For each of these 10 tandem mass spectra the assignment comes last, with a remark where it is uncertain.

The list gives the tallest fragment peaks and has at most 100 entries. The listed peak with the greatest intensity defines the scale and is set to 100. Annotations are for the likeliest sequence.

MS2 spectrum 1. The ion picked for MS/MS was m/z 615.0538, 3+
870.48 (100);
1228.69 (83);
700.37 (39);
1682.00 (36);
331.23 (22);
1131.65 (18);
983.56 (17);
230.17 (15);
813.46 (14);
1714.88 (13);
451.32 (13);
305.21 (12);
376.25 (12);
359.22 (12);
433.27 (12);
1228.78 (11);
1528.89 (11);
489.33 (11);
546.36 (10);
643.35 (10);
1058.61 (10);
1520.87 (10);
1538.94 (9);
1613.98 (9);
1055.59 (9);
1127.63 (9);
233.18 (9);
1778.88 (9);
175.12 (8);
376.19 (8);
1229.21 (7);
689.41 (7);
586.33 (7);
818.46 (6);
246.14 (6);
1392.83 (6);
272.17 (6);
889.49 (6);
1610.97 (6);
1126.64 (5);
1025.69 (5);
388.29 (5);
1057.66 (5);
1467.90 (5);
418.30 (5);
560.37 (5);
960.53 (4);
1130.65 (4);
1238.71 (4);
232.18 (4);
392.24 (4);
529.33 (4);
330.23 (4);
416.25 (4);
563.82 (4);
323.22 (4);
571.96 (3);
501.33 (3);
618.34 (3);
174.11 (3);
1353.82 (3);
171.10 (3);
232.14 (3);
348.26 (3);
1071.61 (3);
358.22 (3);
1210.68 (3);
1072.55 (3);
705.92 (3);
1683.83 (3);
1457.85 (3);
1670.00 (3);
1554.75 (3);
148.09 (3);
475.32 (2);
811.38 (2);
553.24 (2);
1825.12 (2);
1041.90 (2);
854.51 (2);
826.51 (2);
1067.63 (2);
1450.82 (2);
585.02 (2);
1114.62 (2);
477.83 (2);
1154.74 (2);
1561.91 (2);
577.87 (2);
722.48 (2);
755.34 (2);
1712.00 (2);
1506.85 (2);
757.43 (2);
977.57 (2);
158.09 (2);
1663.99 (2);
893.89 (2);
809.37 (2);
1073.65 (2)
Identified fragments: 451.32 [y1], 305.21 [tag ion], 376.25 [b1], 489.33 [b2], 689.41 [b4], 818.46 [b5], 1392.83 [b8], 889.49 [b6], 1025.69 [y4], 1467.90 [y8], 560.37 [b3], 960.53 [b7], 348.26 [a1], 477.83 [y3++], 1154.74 [y5], 577.87 [y5++]
Best hit: (tmtpro)-ALAEEAAK(tmtpro)K(tmtpro)
How sure: 90%
Elemental formula: C64[13C]21H146N14[15N]6O23 | Mass error: -0.0 ppm | Order taken from the database: none

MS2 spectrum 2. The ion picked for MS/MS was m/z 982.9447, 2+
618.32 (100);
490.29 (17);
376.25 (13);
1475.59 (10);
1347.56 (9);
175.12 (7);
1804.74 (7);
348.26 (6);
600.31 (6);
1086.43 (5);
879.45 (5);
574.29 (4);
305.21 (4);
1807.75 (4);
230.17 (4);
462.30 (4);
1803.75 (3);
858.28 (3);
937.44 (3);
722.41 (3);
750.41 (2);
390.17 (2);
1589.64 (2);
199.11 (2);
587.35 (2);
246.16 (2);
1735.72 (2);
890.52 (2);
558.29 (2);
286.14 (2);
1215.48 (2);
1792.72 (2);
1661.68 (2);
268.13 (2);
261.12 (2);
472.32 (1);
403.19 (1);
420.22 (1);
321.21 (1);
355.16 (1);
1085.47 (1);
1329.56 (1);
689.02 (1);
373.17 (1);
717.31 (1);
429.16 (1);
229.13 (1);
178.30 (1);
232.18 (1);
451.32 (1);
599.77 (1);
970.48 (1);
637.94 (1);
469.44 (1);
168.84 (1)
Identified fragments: 618.32 [y6], 490.29 [b2], 376.25 [b1], 1475.59 [y13], 1347.56 [b9], 175.12 [y1], 348.26 [a1], 600.31 [y6-H2O], 1086.43 [y10], 879.45 [b5], 305.21 [tag ion], 462.30 [a2], 937.44 [y9], 722.41 [a4], 750.41 [b4], 390.17 [int(PYE)], 1589.64 [y14], 199.11 [int(PT)], 587.35 [b3], 246.16 [y2], 286.14 [int(PTS)], 1215.48 [y11], 268.13 [int(PTS-H2O)], 261.12 [int(PY)], 403.19 [y4-NH3], 420.22 [y4], 1085.47 [b7], 1329.56 [b9-H2O], 373.17 [int(PTSS)], 229.13 [y2-NH3]
Best hit: [+304.2071]-ANPYEC[+45.9877]GFDPTSSAR
How sure: 90%

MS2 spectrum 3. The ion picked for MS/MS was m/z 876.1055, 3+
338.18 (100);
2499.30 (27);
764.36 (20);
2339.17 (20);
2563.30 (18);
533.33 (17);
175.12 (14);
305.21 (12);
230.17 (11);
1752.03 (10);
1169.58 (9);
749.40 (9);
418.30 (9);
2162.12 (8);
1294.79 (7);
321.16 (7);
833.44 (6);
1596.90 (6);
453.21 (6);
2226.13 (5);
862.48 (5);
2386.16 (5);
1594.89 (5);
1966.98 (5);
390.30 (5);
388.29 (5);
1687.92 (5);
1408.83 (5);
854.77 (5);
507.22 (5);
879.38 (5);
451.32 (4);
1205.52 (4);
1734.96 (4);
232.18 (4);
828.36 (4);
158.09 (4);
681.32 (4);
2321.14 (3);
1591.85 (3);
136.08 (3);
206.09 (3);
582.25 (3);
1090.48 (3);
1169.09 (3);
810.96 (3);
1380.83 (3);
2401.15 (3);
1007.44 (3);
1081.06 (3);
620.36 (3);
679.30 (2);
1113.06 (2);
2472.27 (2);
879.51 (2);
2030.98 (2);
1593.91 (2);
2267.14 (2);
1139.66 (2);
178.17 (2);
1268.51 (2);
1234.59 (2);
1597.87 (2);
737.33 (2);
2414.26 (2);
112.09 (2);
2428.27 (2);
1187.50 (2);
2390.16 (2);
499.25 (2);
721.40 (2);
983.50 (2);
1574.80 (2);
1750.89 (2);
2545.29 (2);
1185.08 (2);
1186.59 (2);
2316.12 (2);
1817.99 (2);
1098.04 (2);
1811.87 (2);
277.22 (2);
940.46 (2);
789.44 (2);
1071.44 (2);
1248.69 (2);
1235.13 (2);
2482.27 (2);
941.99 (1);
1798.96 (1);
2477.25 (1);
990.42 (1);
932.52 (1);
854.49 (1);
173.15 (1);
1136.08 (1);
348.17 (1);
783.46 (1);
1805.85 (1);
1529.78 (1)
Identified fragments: 338.18 [y2], 764.36 [y6-CH4SO], 533.33 [b2], 175.12 [y1], 305.21 [tag ion], 749.40 [b4], 418.30 [b1], 1294.79 [b6], 321.16 [y2-NH3], 453.21 [y3], 862.48 [b5], 390.30 [a1], 1408.83 [b7], 854.77 [prec-CH4SO+++], 879.38 [y7-CH4SO], 1734.96 [b10-CH4SO], 828.36 [y6], 158.09 [y1-NH3], 681.32 [y5], 136.08 [imm. Y], 582.25 [y4], 1380.83 [a7], 1007.44 [y8-CH4SO], 620.36 [b3], 1268.51 [y10-CH4SO], 112.09 [imm. R-NH3], 721.40 [a4], 1071.44 [y8], 1798.96 [b10]
Best hit: (tmtpro)-LDSELK(tmtpro)NM(ox)QDM(ox)VEDYR
How sure: 99%
Elemental formula: C98[13C]14H182N24[15N]4O39S2 | Mass error: +1.3 ppm | Order taken from the database: Q9-D10

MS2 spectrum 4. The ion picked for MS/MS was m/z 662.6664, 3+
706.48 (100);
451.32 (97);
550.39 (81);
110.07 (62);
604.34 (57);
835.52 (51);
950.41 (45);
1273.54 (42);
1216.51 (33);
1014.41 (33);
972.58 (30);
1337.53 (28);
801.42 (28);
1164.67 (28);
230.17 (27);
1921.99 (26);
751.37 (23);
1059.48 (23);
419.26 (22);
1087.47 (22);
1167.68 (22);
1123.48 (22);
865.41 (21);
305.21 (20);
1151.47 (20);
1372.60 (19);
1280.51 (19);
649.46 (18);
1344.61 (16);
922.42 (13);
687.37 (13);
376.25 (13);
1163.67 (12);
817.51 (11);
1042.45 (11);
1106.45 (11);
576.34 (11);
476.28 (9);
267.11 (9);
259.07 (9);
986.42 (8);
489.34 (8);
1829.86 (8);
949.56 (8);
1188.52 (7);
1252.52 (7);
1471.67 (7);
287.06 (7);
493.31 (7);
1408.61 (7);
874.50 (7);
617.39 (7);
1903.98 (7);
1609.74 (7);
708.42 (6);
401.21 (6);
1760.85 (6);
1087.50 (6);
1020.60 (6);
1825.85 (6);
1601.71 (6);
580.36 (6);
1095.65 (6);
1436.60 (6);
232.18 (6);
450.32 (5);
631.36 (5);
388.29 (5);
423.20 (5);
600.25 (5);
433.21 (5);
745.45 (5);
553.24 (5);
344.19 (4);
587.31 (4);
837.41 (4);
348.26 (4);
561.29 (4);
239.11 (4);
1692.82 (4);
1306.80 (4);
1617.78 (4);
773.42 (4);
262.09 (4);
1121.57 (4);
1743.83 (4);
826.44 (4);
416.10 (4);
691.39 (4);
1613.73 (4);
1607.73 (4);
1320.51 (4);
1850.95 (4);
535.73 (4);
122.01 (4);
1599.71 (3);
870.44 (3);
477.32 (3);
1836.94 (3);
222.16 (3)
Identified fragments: 706.48 [y4], 451.32 [y1], 550.39 [y2], 110.07 [imm. H], 604.34 [b3], 835.52 [y5], 950.41 [b6-CH4SO], 1273.54 [b9-CH4SO], 1216.51 [b8-CH4SO], 1014.41 [b6], 972.58 [y6], 1337.53 [b9], 801.42 [b5-CH4SO], 751.37 [b4], 419.26 [b1], 1087.47 [b7-CH4SO], 1123.48 [a7], 865.41 [b5], 305.21 [tag ion], 1151.47 [b7], 1372.60 [b10-CH4SO], 1280.51 [b8], 649.46 [y3], 687.37 [b4-CH4SO], 817.51 [y5-H2O], 576.34 [a3], 476.28 [b2], 267.11 [int(HE)], 259.07 [int(C[+45.9877]H-CO)], 986.42 [a6], 1252.52 [a8], 1471.67 [b11-CH4SO], 287.06 [int(C[+45.9877]H)], 1408.61 [a10], 1436.60 [b10], 423.20 [int(HEGV)], 587.31 [b3-NH3], 837.41 [a5], 561.29 [y7++], 239.11 [int(HE-CO)], 262.09 [int(M[+15.9949]N)], 1121.57 [y7], 416.10 [int(C[+45.9877]HE)], 1320.51 [b9-NH3]
Best hit: [+304.2071]-NGQM[+15.9949]NC[+45.9877]HEGVVK[+304.2071]
How sure: 90%

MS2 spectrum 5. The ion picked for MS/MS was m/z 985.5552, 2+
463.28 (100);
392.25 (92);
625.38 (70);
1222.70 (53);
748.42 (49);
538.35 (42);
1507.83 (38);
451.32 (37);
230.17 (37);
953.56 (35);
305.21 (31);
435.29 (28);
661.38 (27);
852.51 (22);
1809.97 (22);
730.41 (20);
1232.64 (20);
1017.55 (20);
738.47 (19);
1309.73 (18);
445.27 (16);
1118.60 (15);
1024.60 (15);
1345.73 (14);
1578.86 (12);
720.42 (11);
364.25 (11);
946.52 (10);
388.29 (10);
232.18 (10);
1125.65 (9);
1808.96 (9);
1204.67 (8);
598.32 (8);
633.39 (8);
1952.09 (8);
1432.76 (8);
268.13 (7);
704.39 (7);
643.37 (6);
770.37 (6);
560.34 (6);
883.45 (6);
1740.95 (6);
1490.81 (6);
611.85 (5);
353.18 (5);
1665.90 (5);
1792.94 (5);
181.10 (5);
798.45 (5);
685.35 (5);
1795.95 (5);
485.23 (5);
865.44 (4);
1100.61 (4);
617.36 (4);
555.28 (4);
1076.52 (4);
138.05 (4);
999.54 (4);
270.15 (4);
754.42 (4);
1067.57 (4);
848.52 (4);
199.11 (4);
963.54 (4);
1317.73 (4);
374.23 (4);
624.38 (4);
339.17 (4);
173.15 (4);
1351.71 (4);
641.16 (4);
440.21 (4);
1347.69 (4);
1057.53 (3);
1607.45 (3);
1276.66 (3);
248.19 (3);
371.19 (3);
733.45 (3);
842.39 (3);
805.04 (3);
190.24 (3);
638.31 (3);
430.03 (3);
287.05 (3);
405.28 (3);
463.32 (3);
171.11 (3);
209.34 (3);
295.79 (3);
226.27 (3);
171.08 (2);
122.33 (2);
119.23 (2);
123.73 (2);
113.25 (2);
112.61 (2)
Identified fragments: 463.28 [b2], 392.25 [b1], 625.38 [y3], 1222.70 [y9], 748.42 [b5], 538.35 [y2], 1507.83 [y12], 451.32 [y1], 953.56 [y6], 305.21 [tag ion], 435.29 [a2], 661.38 [b4], 852.51 [y5], 730.41 [b5-H2O], 1232.64 [b10], 1017.55 [b8], 738.47 [y4], 1309.73 [y10], 445.27 [b2-H2O], 1118.60 [b9], 1024.60 [y7], 1345.73 [b11], 1578.86 [y13], 720.42 [a5], 364.25 [a1], 946.52 [b7], 1125.65 [y8], 598.32 [int(PTATNI)], 633.39 [a4], 1432.76 [b12], 643.37 [b4-H2O], 560.34 [b3], 1490.81 [y12-NH3], 611.85 [y9++], 181.10 [int(PT-H2O)], 485.23 [int(PTATN)], 555.28 [int(PTSPTA)], 999.54 [b8-H2O], 270.15 [int(APT)], 754.42 [y12++], 199.11 [int(PT)], 1317.73 [a11], 371.19 [int(PTAT)], 171.11 [int(PT-CO)]
Best hit: (tmtpro)-SAPTSPTATNISSK(tmtpro)
How sure: 99%
Elemental formula: C72[13C]14H146N18[15N]4O29 | Mass error: -0.9 ppm | Order taken from the database: none

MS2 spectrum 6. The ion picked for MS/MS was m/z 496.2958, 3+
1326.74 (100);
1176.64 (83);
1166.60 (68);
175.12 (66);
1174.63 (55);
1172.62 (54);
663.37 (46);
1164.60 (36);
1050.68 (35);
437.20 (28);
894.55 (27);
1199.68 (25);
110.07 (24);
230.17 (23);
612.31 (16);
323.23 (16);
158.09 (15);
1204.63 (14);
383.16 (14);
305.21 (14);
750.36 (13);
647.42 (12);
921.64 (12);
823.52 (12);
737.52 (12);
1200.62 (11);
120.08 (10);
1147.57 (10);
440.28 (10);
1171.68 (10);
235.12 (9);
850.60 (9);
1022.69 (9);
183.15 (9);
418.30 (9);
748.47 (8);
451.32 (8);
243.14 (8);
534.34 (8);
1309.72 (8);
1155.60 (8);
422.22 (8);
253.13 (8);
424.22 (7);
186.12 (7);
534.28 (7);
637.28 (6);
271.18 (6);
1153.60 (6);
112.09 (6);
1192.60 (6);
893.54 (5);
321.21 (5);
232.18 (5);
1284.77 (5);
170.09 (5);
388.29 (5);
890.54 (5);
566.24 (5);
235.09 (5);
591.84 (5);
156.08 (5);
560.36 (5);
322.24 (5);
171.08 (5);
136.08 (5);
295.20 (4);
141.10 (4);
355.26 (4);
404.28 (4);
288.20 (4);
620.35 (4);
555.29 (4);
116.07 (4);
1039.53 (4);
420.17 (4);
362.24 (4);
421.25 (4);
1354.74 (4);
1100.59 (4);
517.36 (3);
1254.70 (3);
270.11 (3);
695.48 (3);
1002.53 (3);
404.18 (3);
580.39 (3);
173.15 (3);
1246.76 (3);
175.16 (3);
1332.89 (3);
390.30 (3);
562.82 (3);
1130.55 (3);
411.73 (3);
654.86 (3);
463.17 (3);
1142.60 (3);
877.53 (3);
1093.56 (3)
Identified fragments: 175.12 [y1], 1050.68 [b4], 437.20 [y3], 1199.68 [b5], 158.09 [y1-NH3], 305.21 [tag ion], 750.36 [y6], 921.64 [b3], 737.52 [b1], 1171.68 [a5], 850.60 [b2], 1022.69 [a4], 637.28 [y5], 271.18 [y2-NH3], 112.09 [imm. R-NH3], 566.24 [y4], 288.20 [y2], 420.17 [y3-NH3], 463.17 [int(LAEC[+45.9877])]
Best hit: [+304.2071]-K[+304.2071]LAEC[+45.9877]IR
How sure: 90%

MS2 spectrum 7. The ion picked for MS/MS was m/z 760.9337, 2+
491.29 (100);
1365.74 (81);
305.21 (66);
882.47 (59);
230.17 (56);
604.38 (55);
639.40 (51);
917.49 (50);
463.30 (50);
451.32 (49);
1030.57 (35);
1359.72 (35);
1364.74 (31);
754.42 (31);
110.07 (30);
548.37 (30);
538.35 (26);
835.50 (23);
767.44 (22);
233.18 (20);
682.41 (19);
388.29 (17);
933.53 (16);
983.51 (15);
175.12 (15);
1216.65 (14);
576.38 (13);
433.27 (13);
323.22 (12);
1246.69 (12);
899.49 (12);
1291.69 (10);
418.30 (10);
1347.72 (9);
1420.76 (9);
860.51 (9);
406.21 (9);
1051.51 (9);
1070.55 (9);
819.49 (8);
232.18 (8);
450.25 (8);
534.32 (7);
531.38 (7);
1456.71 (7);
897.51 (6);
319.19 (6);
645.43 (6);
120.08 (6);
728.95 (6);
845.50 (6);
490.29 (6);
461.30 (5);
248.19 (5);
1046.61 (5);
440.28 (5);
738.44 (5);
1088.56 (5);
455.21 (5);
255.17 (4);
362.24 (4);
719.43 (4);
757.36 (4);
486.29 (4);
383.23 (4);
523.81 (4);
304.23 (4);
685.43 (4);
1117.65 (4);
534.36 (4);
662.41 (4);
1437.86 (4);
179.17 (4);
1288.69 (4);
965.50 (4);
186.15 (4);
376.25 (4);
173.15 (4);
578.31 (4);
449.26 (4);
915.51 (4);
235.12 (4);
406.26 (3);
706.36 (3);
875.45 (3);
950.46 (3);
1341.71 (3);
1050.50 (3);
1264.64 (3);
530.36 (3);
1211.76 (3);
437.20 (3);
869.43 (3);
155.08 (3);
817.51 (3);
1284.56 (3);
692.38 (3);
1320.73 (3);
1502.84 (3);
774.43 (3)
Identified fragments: 491.29 [b1], 305.21 [tag ion], 882.47 [b4], 604.38 [b2], 639.40 [y3], 917.49 [y5], 463.30 [a1], 451.32 [y1], 1030.57 [y6], 754.42 [y4], 538.35 [y2], 767.44 [b3], 983.51 [b5], 576.38 [a2], 1070.55 [b6], 965.50 [b5-H2O]
Best hit: (tmtpro)-WIYDTSK(tmtpro)
How sure: 99%
Elemental formula: C59[13C]14H111N11[15N]4O19 | Mass error: -0.2 ppm | Order taken from the database: none

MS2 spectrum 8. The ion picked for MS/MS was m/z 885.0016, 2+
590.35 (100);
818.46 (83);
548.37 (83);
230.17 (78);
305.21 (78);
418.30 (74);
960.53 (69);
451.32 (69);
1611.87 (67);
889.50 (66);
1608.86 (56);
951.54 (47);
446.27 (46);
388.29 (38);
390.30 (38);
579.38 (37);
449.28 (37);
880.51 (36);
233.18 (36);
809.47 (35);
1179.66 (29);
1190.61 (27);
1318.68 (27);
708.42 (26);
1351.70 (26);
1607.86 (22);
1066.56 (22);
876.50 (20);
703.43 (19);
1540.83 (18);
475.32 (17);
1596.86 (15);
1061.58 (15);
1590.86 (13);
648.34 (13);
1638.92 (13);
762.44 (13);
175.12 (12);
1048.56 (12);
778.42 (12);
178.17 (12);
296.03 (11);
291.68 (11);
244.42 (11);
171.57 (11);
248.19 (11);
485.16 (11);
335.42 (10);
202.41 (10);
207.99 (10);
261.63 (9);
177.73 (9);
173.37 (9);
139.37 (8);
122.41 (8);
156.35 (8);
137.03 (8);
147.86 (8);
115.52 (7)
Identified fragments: 590.35 [b3], 818.46 [b5], 305.21 [tag ion], 418.30 [b1], 960.53 [b7], 451.32 [y1], 889.50 [b6], 951.54 [y6], 390.30 [a1], 579.38 [y2], 880.51 [y5], 809.47 [y4], 1179.66 [y8], 1190.61 [b9], 1318.68 [b10], 708.42 [y3], 1351.70 [y10], 1066.56 [y7], 703.43 [b4], 475.32 [b2], 1061.58 [b8], 1048.56 [y7-H2O]
Best hit: (tmtpro)-LGDIDAATEQK(tmtpro)
How sure: 99%
Elemental formula: C64[13C]14H131N15[15N]4O26 | Mass error: +1.3 ppm | Order taken from the database: none

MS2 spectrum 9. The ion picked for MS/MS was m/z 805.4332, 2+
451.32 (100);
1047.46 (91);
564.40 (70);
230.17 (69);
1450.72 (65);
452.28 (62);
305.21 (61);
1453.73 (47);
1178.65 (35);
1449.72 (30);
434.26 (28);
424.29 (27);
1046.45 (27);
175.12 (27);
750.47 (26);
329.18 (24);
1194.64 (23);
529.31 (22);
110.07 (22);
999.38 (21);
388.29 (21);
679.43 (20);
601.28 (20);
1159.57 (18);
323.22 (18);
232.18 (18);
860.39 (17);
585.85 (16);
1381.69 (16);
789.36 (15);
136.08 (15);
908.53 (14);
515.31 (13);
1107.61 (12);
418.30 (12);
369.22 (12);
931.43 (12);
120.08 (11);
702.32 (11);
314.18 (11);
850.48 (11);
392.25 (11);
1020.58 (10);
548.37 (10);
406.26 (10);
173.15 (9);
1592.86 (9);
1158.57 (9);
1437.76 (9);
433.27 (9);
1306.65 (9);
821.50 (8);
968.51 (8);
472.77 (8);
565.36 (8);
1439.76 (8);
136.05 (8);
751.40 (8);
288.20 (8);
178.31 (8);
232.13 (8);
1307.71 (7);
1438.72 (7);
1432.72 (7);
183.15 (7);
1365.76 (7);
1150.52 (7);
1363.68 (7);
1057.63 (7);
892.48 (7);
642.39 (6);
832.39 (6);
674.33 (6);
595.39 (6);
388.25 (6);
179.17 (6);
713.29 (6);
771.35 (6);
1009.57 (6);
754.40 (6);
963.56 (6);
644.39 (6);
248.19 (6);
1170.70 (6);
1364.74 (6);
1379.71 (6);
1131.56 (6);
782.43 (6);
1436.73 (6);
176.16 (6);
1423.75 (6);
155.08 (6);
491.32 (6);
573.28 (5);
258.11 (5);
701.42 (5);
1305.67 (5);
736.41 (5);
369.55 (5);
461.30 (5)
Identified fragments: 451.32 [y1], 564.40 [y2], 452.28 [b1], 305.21 [tag ion], 424.29 [a1], 1046.45 [b7], 750.47 [y4], 679.43 [y3], 601.28 [b2], 860.39 [b5], 789.36 [b4], 908.53 [y6], 931.43 [b6], 120.08 [imm. F], 702.32 [b3], 1158.57 [y8], 821.50 [y5], 674.33 [a3], 771.35 [b4-H2O], 573.28 [a2], 258.11 [int(AAD)]
Best hit: [+304.2071]-FC[+45.9877]TSAADLK[+304.2071]
How sure: 90%

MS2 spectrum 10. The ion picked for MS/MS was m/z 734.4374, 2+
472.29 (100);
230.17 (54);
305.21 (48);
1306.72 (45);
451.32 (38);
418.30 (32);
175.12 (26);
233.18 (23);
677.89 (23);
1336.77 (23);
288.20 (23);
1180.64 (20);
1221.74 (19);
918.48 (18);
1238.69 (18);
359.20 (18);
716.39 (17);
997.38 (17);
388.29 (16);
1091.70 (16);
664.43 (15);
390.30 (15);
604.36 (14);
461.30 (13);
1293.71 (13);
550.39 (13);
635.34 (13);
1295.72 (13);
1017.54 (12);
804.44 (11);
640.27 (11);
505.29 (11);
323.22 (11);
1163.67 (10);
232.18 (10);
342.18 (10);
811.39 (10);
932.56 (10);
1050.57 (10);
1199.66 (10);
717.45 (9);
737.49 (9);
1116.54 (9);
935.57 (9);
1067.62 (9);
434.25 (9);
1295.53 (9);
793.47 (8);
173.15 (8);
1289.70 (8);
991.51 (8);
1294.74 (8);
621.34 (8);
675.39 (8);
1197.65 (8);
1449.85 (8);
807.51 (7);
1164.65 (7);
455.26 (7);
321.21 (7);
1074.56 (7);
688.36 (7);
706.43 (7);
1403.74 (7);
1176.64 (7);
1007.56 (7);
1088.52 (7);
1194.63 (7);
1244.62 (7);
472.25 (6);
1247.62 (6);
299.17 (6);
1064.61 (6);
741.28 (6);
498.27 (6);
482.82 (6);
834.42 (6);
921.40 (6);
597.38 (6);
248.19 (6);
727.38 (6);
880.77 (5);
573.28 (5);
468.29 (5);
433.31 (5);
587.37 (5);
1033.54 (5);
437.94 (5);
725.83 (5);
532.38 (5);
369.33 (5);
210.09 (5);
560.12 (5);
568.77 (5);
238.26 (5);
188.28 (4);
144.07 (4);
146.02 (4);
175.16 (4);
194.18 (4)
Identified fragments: 305.21 [tag ion], 451.32 [y1], 418.30 [b1], 918.48 [b5], 664.43 [y3], 390.30 [a1], 550.39 [y2], 1017.54 [b6], 804.44 [b4], 1050.57 [y6], 793.47 [y4], 675.39 [b3], 433.31 [y1-H2O], 1033.54 [y6-NH3]
Best hit: (tmtpro)-LQEENVK(tmtpro)
How sure: 70%
Next best: (tmtpro)-IQEENVK(tmtpro) (20%)
The I/L forms fit the peaks equally well.

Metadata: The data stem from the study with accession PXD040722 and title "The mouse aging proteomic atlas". The biological source of the sample is Mus musculus. Cleaved with trypsin. MS instrument: Orbitrap Fusion Lumos.